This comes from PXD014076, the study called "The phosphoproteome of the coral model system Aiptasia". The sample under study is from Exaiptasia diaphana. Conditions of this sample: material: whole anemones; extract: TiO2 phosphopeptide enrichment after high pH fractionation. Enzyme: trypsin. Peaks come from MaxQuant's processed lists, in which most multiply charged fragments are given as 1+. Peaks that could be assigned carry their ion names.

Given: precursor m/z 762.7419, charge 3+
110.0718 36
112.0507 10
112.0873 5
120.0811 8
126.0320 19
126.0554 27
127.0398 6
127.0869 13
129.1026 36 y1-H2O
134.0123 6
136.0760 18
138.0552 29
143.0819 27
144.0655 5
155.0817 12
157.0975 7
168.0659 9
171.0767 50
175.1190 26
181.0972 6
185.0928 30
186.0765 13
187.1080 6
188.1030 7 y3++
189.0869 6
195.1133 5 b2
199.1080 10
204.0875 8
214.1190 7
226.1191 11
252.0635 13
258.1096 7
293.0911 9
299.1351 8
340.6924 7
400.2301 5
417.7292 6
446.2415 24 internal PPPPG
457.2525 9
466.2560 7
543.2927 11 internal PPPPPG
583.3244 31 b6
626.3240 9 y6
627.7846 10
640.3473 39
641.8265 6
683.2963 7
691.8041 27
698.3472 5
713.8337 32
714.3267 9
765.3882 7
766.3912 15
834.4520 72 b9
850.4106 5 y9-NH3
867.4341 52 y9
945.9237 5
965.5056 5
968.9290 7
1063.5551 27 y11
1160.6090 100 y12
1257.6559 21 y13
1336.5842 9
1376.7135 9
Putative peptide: PPPPPPPPGPPPPPVPSGPPGNNK with an M+1 precursor
Match probability: 0.90
Bond coverage: 9 of 23 | Organism: Exaiptasia diaphana | Precursor neutral mass: 2285.204 Da (M+1 peak) | Order not shown by the fragments: P7-G9, P14-V15, P16-G18, P19-G21, N22-K24